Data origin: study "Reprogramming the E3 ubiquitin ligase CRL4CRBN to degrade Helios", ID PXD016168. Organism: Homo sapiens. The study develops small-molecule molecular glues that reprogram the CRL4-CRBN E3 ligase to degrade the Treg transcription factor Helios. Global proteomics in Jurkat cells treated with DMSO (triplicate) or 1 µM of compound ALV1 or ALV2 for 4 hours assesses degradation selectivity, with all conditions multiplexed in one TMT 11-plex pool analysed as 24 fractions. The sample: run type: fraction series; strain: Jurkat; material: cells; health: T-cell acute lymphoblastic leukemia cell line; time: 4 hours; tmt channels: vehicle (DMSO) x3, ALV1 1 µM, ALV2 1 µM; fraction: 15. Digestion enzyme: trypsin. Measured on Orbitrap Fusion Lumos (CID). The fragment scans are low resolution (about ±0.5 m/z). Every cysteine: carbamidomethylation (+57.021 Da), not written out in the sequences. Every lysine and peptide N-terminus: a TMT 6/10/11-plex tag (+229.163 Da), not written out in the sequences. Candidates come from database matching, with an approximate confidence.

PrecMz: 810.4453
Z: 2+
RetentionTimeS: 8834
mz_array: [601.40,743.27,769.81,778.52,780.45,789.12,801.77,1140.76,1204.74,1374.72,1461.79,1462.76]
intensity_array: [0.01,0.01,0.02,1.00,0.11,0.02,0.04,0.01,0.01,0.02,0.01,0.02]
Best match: GEGLQLM(ox)NLMLR
Confidence in the match: 45%
Lower-ranked matches: GEGLQLMNLM(ox)LR 15%
The peaks do not settle the modification site.
Observed mass: 1618.876 Da
Peak annotations (best match): no assignments